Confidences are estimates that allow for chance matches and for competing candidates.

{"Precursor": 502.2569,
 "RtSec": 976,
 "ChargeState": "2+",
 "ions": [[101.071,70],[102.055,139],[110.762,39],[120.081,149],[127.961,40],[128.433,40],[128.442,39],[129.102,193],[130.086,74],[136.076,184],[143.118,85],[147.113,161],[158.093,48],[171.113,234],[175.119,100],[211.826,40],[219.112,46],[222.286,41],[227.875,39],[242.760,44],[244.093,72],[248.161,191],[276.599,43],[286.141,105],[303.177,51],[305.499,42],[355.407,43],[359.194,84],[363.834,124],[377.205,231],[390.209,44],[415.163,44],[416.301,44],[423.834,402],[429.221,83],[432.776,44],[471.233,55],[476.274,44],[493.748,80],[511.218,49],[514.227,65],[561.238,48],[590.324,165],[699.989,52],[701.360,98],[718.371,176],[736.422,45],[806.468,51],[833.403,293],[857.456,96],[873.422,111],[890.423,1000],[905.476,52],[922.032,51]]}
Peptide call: LGN[+0.9840]QNVETK - very high
Calculated monoisotopic mass: 1002.4982 Da | Mass error: +1.1 ppm | Cleavages seen: 8 of 8 | Protein match: m-AAA protease-interacting protein 1, mitochondrial (MAIP1, Q8WWC4) | Protein's organism: Homo sapiens
Ion assignments: 890.423 y8; 833.403 y7; 171.113 b2; 377.205 y3; 129.102 y1-18; 248.161 y2; 718.371 y6; 590.324 y5; 147.113 y1; 102.055 immonium E; 286.141 b3; 701.360 y6-17; 143.118 a2; 359.194 y3-18; 493.748 precursor-17^2; 130.086 y1-17; 244.093 int(N[+0.9840]Q); 101.071 immonium Q; 511.218 b5-17; 476.274 y4

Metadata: The sample under study is from Homo sapiens. Protease for the digest: trypsin. These are HCD spectra.